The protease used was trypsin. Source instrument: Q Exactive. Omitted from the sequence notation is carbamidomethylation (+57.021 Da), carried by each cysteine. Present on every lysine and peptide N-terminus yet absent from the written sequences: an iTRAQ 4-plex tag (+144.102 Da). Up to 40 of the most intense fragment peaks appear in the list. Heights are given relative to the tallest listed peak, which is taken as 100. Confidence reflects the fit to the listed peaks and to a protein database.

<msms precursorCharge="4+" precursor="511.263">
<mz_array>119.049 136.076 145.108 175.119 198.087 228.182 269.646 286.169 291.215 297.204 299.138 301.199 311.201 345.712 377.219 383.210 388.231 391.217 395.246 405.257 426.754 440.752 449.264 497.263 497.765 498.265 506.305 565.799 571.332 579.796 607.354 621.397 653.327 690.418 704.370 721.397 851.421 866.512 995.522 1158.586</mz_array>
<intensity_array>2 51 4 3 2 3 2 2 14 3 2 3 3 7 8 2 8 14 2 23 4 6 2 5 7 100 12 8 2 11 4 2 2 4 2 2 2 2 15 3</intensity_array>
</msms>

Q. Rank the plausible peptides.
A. KGFCVDYYNTTNK
Confidence: 0.99

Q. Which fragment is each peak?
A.
291.215  y1
405.257  y2
506.305  y3
607.354  y4
721.397  y5
621.397  b3
311.201  b3^2
391.217  b4^2
440.752  b5^2
995.522  b6
498.265  b6^2
1158.586  b7
579.796  b7^2
388.231  y2-NH3
704.370  y5-NH3
136.076  imm. Y
145.108  tag ion

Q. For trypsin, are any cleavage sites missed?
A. 1 (after K1).

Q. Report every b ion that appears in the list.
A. b3, b4, b5, b6 and b7.